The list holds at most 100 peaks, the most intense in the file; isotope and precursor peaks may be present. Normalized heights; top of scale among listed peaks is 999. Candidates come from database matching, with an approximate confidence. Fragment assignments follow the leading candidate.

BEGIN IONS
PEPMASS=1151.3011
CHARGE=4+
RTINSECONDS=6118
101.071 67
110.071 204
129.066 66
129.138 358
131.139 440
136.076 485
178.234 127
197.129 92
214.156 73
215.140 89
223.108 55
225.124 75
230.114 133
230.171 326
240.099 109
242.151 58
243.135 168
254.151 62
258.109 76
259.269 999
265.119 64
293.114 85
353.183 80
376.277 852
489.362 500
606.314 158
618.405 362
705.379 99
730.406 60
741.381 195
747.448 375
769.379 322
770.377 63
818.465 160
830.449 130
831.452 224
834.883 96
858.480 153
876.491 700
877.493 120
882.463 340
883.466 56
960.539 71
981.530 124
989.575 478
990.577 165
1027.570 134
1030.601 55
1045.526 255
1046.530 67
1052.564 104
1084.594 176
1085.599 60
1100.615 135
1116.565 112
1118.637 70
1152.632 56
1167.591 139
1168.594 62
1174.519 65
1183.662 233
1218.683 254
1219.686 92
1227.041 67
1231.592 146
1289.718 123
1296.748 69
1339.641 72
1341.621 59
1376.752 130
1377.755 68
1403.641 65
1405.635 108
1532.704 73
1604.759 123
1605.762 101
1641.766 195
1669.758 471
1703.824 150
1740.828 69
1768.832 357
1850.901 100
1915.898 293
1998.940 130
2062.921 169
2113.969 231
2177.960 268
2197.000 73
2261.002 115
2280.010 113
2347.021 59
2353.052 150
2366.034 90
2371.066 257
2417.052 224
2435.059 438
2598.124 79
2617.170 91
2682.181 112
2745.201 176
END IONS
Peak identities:
| m/z | ion |
|---|---|
| 376.277 | y1 +K(tmt) |
| 489.362 | y2 +L |
| 618.405 | y3 +E |
| 747.448 | y4 +E |
| 876.491 | y5 +E |
| 989.575 | y6 +I |
| 1218.683 | y8 +TQ |
| 1289.718 | y9 +A |
| 1376.752 | y10 +S |
| 1998.940 | y32++ |
| 606.314 | b3 +(tmt)-TM(ox)Q |
| 769.379 | b4 +Y |
| 882.463 | b5 +L |
| 1045.526 | b6 +Y |
| 1116.565 | b7 +A |
| 2113.969 | b34++ |
| 858.480 | y5-H2O |
| 1100.615 | y7-NH3 |
| 705.379 | b4-CH4SO |
| 818.465 | b5-CH4SO |
| 981.530 | b6-CH4SO |
| 1052.564 | b7-CH4SO |
| 2347.021 | b18-NH3 |
| 741.381 | a4 |
| 101.071 | imm(Q) |
| 110.071 | imm(H) |
| 136.076 | imm(Y) |
| 230.171 | cleaved tag |
| 129.138 | tag reporter |
| 131.139 | tag reporter |
| 770.377 | b4 iso1 |
| 877.493 | y5 iso1 |
| 883.466 | b5 iso1 |
| 990.577 | y6 iso1 |
| 1046.530 | b6 iso1 |
| 1219.686 | y8 iso1 |
| 1377.755 | y10 iso1 |
Best match: (tmt)-TM(ox)QYLYANGDQHVFM(ox)DTSSYEQLELSATQIEEELK(tmt) 90%
Formula: C195[13C]8H311N45[15N]2O70S2 | Mass error: -2.6 ppm | Intensity explained: 50% | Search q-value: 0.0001 | Protein's organism: Bacillus subtilis | Order taken from the database: T1-Q3, N8-L25, T28-Q29

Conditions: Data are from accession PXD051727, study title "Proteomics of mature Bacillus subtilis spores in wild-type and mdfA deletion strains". This sample is of Bacillus subtilis PY79 origin. Recorded for this sample: strain: PY79; material: mature spores; extract: high pH reversed-phase peptide fraction; fraction: 3. Protease: trypsin. Which instrument? Orbitrap Fusion.